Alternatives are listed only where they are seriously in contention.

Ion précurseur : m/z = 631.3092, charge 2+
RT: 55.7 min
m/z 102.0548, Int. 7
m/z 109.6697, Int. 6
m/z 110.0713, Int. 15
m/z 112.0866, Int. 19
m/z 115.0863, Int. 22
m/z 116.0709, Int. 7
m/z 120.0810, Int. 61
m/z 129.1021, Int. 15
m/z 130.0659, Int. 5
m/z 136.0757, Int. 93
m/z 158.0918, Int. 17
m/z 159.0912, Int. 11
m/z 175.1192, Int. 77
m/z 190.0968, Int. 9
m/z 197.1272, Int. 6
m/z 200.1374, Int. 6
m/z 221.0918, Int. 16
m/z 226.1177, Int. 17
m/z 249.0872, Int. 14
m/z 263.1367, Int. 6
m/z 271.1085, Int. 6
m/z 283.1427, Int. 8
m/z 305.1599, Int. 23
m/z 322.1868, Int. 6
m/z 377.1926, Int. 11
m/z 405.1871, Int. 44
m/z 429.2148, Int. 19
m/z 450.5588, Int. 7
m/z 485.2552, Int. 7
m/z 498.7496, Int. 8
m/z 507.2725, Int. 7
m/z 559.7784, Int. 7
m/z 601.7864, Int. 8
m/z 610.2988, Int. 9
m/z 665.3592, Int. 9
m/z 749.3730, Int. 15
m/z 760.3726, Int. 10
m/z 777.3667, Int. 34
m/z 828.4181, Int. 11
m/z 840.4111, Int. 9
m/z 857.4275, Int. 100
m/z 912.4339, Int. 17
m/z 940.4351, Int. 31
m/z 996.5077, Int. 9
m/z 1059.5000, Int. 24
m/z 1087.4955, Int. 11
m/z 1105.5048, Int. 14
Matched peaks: 175.1192 [y1] | 322.1868 [y2] | 485.2552 [y3] | 760.3726 [y5] | 857.4275 [y6] | 429.2148 [y6²⁺] | 507.2725 [y7²⁺] | 249.0872 [b2] | 405.1871 [b3] | 777.3667 [b6] | 940.4351 [b7] | 1087.4955 [b8] | 158.0918 [y1-NH3] | 305.1599 [y2-NH3] | 840.4111 [y6-NH3] | 996.5077 [y7-NH3] | 498.7496 [y7-NH3²⁺] | 221.0918 [a2] | 377.1926 [a3] | 749.3730 [a6] | 912.4339 [a7] | 1059.5000 [a8] | 226.1177 [int(PQ)] | 112.0866 [imm R-NH3] | 120.0810 [imm F] | 136.0757 [imm Y]
Peptide call: (fo)-GYRPQFYFR - 85%
Calculated monoisotopic mass: 1260.6040 Da | Precursor error: -0.1 ppm | Matched intensity: 78% | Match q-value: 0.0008 | Precursor neutral mass: 1260.604 Da | Residues the ladder does not order: G1-Y2, Q5-F6

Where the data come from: The protease used was trypsin.